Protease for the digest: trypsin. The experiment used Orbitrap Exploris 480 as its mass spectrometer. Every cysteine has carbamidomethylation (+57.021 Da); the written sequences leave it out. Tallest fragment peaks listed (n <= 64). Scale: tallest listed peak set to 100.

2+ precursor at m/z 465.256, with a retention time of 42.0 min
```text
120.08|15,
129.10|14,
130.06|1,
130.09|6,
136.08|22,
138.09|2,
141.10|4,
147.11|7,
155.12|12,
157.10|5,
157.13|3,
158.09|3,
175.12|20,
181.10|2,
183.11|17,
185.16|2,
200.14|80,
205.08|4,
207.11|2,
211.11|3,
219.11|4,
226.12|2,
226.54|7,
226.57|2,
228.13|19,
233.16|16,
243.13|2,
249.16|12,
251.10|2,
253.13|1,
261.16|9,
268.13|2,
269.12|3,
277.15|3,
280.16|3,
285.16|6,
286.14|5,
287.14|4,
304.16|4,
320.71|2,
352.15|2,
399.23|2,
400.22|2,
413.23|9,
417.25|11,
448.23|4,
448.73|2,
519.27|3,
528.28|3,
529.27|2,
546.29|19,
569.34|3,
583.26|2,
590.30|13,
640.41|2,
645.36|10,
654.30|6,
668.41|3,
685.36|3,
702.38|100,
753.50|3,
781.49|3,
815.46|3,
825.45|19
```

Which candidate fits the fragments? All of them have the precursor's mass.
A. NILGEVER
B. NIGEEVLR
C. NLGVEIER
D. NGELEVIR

Option C, NLGVEIER.

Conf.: 99%
Marked peaks: int GV-CO 129.10, int GV 157.10, y1-NH3 158.09, y1 175.12, a2 200.14, b2-NH3 211.11, b2 228.13, int EI 243.13, b3-NH3 268.13, b3 285.16, int GVE 286.14, y2-NH3 287.14, y2 304.16, y7-H2O²⁺ 399.23, y3-NH3 400.22, y3 417.25, y4-H2O 528.28, y4-NH3 529.27, y4 546.29, y5 645.36, y6-NH3 685.36, y6 702.38, y7 815.46